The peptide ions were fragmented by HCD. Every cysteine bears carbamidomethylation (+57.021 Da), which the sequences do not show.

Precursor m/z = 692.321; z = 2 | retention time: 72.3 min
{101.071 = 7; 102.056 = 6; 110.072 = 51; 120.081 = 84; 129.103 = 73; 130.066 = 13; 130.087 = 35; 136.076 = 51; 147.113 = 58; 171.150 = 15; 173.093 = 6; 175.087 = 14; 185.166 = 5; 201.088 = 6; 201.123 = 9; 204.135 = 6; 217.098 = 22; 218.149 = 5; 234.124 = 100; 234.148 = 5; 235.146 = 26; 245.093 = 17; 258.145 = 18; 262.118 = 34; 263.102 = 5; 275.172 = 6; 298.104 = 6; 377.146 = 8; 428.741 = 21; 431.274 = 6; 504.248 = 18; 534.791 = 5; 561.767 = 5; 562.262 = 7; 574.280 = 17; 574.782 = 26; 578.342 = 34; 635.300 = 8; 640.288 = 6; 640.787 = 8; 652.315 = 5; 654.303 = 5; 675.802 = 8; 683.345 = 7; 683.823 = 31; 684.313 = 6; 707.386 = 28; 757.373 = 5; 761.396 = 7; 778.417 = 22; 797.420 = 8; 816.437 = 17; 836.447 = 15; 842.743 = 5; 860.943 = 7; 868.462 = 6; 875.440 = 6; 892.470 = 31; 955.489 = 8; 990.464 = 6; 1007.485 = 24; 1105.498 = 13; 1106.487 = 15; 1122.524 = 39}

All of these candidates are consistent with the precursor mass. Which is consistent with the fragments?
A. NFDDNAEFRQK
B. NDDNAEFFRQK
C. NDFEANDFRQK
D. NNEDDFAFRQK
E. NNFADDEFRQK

A fits best. Match counts for b and y ions: 14 for A, 5 for B, 8 for C, 5 for D and 6 for E.

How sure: 99%
Peak assignments:
  234.124 a(2)
  120.081 imm F
  129.103 y(1)-H2O
  147.113 y(1)
  1122.524 y(9)
  130.087 y(1)-NH3
  578.342 y(4)
  262.118 b(2)
  892.470 y(7)
  707.386 y(5)
  1007.485 y(8)
  778.417 y(6)
  504.248 y(8)++
  258.145 y(2)-NH3
  245.093 b(2)-NH3
  1105.498 y(9)-NH3
  635.300 y(10)++
  377.146 b(3)
  101.071 imm Q
  761.396 y(6)-NH3
  275.172 y(2)
  102.056 imm E
  201.088 int(AE)
  875.440 y(7)-NH3
  431.274 y(3)
  990.464 y(8)-NH3
  173.093 int(AE-CO)
  561.767 y(9)++
  263.102 int(FD)